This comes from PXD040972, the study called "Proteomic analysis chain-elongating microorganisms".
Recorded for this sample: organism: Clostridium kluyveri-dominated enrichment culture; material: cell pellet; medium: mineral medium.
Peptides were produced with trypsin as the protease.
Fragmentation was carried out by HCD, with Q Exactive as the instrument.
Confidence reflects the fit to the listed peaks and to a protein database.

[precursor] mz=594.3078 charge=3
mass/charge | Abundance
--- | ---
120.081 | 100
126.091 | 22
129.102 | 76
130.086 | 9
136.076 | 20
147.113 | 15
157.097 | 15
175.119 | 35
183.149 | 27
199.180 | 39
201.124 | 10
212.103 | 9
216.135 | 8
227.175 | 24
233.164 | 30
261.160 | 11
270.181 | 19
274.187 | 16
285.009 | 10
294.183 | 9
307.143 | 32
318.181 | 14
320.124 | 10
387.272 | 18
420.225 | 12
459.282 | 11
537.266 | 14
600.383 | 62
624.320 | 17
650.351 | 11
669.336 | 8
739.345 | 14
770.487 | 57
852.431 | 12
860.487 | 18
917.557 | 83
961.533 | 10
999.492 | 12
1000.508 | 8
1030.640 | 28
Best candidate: SKNPNQIFLDGFIC(+57.02)K, probability 0.99
Chemical formula: C80H125N21O23S
Error: +2.1 ppm
Matched intensity: 35%
Bond coverage: 9 of 14
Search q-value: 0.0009
Observed mass: 1779.902 Da
Residues the ladder does not order: S1-K2, N3-Q6, G11-F12
Peak assignments: {"imm F": 120.081, "y1-18": 129.102, "y1-17": 130.086, "y1": 147.113, "b2": 216.135, "y2": 307.143, "internal-GFI": 318.181, "internal-DGF": 320.124, "y3": 420.225, "y5": 624.320, "b6": 669.336, "y6": 739.345, "y7": 852.431, "y8": 999.492}